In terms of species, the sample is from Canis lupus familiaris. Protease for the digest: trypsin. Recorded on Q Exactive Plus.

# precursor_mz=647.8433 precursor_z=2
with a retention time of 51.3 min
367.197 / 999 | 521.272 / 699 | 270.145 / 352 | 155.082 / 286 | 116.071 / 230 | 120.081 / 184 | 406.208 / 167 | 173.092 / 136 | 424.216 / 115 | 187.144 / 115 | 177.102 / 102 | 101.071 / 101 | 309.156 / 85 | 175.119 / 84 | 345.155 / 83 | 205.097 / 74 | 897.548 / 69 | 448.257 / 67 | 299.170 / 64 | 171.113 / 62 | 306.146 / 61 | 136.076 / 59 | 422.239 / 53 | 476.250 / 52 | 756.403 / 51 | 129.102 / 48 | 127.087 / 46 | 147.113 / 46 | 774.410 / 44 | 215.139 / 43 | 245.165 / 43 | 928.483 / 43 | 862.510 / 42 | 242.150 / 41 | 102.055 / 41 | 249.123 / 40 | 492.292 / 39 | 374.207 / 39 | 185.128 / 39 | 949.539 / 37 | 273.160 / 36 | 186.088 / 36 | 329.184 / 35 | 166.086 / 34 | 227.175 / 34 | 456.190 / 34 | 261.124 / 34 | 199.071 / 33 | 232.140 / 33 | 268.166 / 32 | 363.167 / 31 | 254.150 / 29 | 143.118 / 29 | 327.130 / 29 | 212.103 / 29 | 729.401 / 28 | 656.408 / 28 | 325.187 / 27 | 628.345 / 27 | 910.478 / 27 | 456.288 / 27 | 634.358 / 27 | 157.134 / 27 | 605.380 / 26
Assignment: GFTGLQGLPGPPGP
Match probability: 99%
PTMs: none | Error: +0.2 ppm | Order not fixed by the main ion series: G1-F2, Q6-G7
Assigned peaks:
y1+ 116.071
y2+ 173.092
y3+ 270.145
y4+ 367.197
y5+ 424.216
y6+ 521.272
y7+ 634.358
b2+ 205.097
b3+ 306.146
b4+ 363.167
b5+ 476.250
b8+ 774.410
b10+ 928.483
y2-H2O+ 155.082
b4-H2O+ 345.155
b8-H2O+ 756.403
b10-H2O+ 910.478
a2+ 177.102
a5+ 448.257
GL-CO internal 143.118
GL internal 171.113
QG internal 186.088
LQ internal 242.150
FT internal 249.123
GLP internal 268.166
GLQ internal 299.170
GPPG internal 309.156
GLPG internal 325.187
PGPPG internal 406.208
imm(Q) 101.071
imm(F) 120.081